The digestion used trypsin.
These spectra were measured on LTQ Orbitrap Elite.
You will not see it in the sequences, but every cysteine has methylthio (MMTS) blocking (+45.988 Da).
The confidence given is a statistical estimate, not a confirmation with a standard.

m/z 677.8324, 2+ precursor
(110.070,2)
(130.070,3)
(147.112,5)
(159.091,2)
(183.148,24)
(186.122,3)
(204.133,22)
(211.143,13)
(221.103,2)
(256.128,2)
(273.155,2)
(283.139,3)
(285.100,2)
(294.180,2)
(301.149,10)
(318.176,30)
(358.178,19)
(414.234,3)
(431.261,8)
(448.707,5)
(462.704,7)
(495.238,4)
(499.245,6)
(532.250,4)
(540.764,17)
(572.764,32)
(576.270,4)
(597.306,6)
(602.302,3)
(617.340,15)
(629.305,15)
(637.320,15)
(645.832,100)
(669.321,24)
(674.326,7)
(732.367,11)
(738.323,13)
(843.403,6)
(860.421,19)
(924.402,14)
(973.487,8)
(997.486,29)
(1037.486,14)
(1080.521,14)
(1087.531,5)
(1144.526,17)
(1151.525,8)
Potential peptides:
1. PIM(ox)HQDWLNGK, 0.99
Mods: oxidation on M3; Share of listed intensity explained: 93%; Backbone bonds with an ion: 10 of 10; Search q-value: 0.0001; Observed mass: 1353.650 Da
Peak assignments:
imm H: 110.070
y1: 147.112
imm W: 159.091
a2: 183.148
y2-18: 186.122
y2: 204.133
b2: 211.143
internal-M(ox)H: 285.100
b3-64: 294.180
y3-17: 301.149
y3: 318.176
b3: 358.178
y4-17: 414.234
y4: 431.261
b7^2: 462.704
b4: 495.238
y8^2: 499.245
y9-64^2: 540.764
y9^2: 572.764
b9^2: 576.270
y10-64^2: 597.306
y5: 617.340
y10^2: 629.305
precursor-64^2: 645.832
precursor-17^2: 669.321
b6-64: 674.326
y6: 732.367
b6: 738.323
y7-17: 843.403
y7: 860.421
b7: 924.402
b8-64: 973.487
y8: 997.486
b8: 1037.486
y9-64: 1080.521
b9-64: 1087.531
y9: 1144.526
b9: 1151.525